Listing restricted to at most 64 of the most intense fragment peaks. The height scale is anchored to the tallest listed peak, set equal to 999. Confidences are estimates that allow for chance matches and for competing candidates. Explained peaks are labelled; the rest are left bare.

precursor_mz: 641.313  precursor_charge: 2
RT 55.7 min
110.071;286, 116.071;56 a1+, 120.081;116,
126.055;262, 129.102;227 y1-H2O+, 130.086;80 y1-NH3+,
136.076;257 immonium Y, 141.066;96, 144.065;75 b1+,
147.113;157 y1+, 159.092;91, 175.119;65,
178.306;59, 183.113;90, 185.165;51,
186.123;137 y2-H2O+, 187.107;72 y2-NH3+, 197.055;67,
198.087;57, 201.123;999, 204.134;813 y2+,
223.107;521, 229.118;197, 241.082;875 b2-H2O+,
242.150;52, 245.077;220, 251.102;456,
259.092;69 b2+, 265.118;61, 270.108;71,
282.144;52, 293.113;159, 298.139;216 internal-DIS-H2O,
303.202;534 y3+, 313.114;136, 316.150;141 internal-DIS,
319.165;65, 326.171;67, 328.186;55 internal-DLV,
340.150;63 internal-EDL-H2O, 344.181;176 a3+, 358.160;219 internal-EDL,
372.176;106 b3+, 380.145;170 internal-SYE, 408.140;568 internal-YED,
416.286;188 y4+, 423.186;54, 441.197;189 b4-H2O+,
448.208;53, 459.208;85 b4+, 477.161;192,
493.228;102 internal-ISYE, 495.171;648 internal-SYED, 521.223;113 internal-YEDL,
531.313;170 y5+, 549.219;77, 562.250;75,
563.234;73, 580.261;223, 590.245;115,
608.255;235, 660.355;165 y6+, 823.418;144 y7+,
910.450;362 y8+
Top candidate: [Acetyl]-TDISYEDLVGK
How sure: 0.99
Modified residues: acetylation on the N-terminus; Elemental formula: C56H88N12O22; Protein's organism: Scylla paramamosain; Order taken from the database: none

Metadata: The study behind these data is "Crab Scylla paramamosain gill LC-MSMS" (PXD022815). The origin of the sample is Scylla paramamosain. Digestion: trypsin. The fragmentation method was HCD, and the measurements were made on Orbitrap Fusion Lumos.